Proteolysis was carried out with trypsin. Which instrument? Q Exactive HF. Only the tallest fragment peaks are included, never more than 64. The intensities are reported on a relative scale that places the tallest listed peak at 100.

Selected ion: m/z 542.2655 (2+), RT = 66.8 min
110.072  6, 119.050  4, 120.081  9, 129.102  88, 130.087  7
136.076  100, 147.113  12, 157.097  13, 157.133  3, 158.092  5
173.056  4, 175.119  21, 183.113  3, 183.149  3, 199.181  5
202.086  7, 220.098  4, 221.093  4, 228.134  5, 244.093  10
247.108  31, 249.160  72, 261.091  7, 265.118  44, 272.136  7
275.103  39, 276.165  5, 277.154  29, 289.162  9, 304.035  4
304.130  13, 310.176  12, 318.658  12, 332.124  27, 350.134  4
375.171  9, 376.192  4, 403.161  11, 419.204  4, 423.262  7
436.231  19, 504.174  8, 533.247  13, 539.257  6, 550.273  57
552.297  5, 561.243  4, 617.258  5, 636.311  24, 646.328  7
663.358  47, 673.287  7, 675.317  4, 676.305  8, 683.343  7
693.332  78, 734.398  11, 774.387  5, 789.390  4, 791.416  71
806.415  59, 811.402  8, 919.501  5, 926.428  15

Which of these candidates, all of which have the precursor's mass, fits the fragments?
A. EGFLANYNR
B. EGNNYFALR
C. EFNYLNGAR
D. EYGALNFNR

D, namely EYGALNFNR. Matches among the b and y ions: 2 for A, 1 for B, 1 for C and 8 for D.

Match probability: 0.99
Peak identities:
y1	175.119
y2	289.162
y3	436.231
y4	550.273
y5	663.358
y6	734.398
y7	791.416
b3	350.134
y1-NH3	158.092
y2-NH3	272.136
y3-NH3	419.204
y4-NH3	533.247
y5-NH3	646.328
y7-NH3	774.387
b2-H2O	275.103
b3-H2O	332.124
b4-H2O	403.161
a2	265.118
internal YG	221.093
internal LN	228.134
imm F	120.081
imm Y	136.076
Looks chimeric with: YLIGPYNSR, 2+, precursor 541.79. Ions: b2 277.154, y3 376.192, y4 539.257, y5 636.311, y6 693.332, y7 806.415, y8 919.501